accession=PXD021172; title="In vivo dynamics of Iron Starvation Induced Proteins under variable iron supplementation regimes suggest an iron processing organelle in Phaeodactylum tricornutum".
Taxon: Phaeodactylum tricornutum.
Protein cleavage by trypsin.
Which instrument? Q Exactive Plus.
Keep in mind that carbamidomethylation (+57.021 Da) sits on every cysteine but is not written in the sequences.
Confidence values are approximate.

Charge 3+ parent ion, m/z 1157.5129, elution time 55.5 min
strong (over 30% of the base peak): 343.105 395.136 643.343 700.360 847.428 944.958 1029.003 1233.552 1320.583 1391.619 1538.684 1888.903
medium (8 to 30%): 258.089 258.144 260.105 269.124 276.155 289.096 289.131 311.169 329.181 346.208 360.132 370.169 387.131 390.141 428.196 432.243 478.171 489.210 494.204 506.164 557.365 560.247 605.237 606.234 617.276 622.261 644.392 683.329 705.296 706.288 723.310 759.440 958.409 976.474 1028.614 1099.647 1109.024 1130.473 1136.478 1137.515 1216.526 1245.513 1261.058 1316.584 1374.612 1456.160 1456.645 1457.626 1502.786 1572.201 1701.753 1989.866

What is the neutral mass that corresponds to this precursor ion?
It comes to 3469.517 Da, via (m/z − 1.00728) × 3.

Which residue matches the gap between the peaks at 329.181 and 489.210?
A gap of 160.029 fits cysteine (C) with carbamidomethylation, residue mass 160.031.

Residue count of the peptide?
30 residues.

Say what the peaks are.
276.155 y2 +EK, 432.243 y4 +GV, 643.343 y6 +PN, 700.360 y7 +G, 847.428 y8 +F, 976.474 y9 +E, 1233.552 y11 +PC, 617.276 y11++, 1320.583 y12 +S, 1391.619 y13 +A, 1538.684 y14 +F, 1701.753 y15 +Y, 1989.866 y17 +CK, 1261.058 y22++, 1374.612 y24++ +VQ, 329.181 b3 +VTQ, 489.210 b4 +C, 560.247 b5 +A, 723.310 b6 +Y, 258.144 y2-H2O, 683.329 y7-NH3, 1216.526 y11-NH3, 311.169 b3-H2O, 705.296 b6-H2O, 706.288 b6-NH3, 958.409 b16-NH3++, 258.089 internal PC, 269.124 internal GPN, 289.096 internal QC, 289.131 internal CK, 360.132 internal QCA, 387.131 internal PCE, 390.141 internal TQC, 395.136 internal CAY, 494.204 internal CAYV

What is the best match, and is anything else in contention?
1. VTQCAYVQSDLTDCKYFASPCEFGPNGVEK, probability 0.99

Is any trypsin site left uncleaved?
The chain stayed uncut after K15, which makes 1.

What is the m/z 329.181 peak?
The ion observed at m/z 329.181 is b3. It represents the first 3 residues (VTQ), charge 1+.

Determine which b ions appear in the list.
b3, b4, b5 and b6.

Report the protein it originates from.
malate dehydrogenase (PTTT1_LOCUS33336, A0A8J9SQU9), residues 209 to 238.